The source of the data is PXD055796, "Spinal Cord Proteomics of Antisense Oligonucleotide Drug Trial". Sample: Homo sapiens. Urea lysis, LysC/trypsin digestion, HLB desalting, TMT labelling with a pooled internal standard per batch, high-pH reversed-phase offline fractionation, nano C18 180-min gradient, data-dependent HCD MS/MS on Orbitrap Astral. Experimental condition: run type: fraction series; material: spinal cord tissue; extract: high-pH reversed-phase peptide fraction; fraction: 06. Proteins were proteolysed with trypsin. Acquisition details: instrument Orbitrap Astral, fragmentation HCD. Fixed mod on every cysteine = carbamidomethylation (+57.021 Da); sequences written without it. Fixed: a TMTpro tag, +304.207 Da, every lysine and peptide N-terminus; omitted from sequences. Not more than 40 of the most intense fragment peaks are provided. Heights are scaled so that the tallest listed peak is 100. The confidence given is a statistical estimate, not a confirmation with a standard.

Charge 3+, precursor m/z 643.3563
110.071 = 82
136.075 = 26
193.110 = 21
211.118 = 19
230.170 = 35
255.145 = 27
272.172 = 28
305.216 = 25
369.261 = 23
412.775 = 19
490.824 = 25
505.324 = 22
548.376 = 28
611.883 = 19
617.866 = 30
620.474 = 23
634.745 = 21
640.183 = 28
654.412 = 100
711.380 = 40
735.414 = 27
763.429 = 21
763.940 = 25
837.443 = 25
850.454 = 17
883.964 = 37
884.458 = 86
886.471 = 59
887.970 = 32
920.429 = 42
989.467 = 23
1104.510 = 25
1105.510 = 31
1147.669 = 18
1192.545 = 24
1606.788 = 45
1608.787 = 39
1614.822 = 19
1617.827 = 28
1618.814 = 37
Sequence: KSPSPEFSGMPR
Estimated confidence: 0.99
Other candidates: -
Mods: only the fixed ones
Molecular formula: C73[13C]14H140N18[15N]4O24S
Calculated monoisotopic mass: 1927.0483 Da
Mass error: -0.6 ppm
Explained intensity: 21%
Backbone bonds with an ion: 6 of 11
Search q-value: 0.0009
Measured neutral mass: 1927.047 Da
Peak assignments:
110.071 = 82 (?)
136.075 = 26 (?)
193.110 = 21 (?)
211.118 = 19 (?)
230.170 = 35 (?)
255.145 = 27 (y2-17)
272.172 = 28 (y2)
305.216 = 25 (tag ion)
369.261 = 23 (b1(2+))
412.775 = 19 (b2(2+))
490.824 = 25 (?)
505.324 = 22 (?)
548.376 = 28 (?)
611.883 = 19 (?)
617.866 = 30 (b6(2+))
620.474 = 23 (?)
634.745 = 21 (?)
640.183 = 28 (?)
654.412 = 100 (?)
711.380 = 40 (?)
735.414 = 27 (?)
763.429 = 21 (b9(2+))
763.940 = 25 (?)
837.443 = 25 (?)
850.454 = 17 (?)
883.964 = 37 (?)
884.458 = 86 (?)
886.471 = 59 (?)
887.970 = 32 (?)
920.429 = 42 (y8)
989.467 = 23 (?)
1104.510 = 25 (y10)
1105.510 = 31 (y10 iso1)
1147.669 = 18 (?)
1192.545 = 24 (?)
1606.788 = 45 (?)
1608.787 = 39 (?)
1614.822 = 19 (?)
1617.827 = 28 (?)
1618.814 = 37 (?)